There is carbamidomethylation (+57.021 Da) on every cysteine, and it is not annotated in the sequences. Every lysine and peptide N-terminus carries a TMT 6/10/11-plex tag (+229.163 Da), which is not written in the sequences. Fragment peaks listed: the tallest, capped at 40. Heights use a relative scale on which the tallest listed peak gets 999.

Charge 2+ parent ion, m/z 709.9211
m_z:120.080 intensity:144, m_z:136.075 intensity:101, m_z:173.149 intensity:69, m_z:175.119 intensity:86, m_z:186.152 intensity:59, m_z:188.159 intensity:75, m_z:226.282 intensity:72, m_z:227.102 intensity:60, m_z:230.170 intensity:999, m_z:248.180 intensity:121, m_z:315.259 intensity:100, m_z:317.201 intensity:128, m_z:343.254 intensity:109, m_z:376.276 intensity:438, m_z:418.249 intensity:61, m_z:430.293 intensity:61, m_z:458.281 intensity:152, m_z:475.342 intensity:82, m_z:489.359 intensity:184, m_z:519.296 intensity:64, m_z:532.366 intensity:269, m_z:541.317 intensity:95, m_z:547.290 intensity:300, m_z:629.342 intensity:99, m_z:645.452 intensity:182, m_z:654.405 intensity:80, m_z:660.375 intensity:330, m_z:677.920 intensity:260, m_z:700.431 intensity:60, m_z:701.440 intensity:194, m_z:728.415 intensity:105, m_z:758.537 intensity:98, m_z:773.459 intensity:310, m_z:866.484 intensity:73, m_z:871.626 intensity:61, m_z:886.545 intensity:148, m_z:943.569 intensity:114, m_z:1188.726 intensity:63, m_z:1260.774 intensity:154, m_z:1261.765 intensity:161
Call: LDM(+15.99)IPDLK (very strong)
Mods: oxidation on M3
Molecular formula: C58[13C]8H113N11[15N]2O18S
Calculated monoisotopic mass: 1417.8256 Da
Mass error: +1.4 ppm
Share of listed intensity explained: 42%
Bonds covered: 5 of 7
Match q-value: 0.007
Protein: Myoferlin (MYOF, Q9NZM1)
Taxon: Homo sapiens
Observed mass: 1417.828 Da
Explained peaks: 230.170 cleaved tag, 315.259 a1, 343.254 b1, 376.276 y1, 458.281 b2, 489.359 y2, 541.317 b3-CH4SO, 654.405 b4-CH4SO, 677.920 precursor-CH4SO 2+, 701.440 y4, 866.484 b6-CH4SO

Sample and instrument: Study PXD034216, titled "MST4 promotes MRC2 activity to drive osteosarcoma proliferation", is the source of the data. Sample species: Homo sapiens. Sample conditions: strain: SaOS-2; material: osteosarcoma cells; tmt mix: MST4 overexpression and empty vector control, three replicates each. Protease used: trypsin. Spectra were acquired by HCD fragmentation; the instrument was Orbitrap Fusion.